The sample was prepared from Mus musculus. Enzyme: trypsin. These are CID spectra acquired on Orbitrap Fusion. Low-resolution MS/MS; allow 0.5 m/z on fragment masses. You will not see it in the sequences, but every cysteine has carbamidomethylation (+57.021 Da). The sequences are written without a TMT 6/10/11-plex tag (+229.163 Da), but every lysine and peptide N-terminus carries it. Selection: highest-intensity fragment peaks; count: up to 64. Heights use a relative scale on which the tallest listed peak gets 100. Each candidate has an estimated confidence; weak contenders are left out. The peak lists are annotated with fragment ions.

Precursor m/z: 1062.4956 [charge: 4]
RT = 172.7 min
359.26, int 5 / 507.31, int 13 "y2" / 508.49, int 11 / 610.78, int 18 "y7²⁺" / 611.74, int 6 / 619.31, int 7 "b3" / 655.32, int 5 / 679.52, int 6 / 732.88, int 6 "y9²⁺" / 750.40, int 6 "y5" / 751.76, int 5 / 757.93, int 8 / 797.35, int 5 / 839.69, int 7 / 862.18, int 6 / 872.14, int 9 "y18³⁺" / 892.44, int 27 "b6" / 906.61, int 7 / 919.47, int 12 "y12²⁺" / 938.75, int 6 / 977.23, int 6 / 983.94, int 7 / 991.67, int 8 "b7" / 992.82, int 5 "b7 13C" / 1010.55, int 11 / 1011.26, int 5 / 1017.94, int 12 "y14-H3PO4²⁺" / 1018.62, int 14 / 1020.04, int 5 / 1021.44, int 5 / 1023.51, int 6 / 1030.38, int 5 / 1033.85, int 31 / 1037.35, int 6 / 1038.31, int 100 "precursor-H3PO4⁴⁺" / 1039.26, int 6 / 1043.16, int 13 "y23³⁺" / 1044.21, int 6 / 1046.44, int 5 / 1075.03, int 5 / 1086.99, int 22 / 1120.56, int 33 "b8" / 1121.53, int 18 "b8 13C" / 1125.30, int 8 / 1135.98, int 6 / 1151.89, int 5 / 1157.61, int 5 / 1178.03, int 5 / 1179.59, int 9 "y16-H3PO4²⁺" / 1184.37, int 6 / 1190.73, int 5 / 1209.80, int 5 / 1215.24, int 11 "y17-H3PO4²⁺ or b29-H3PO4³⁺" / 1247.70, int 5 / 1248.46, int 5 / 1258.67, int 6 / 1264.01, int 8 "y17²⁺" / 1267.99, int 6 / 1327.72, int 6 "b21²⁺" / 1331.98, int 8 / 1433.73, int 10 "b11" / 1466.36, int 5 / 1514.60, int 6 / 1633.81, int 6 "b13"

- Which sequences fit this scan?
  EFITGDVEPTDAESAWHS[Phospho]ENEEEDKLAGDMK
Certainty: good, 95%

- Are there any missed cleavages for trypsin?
  The chain stayed uncut after K25, which makes 1.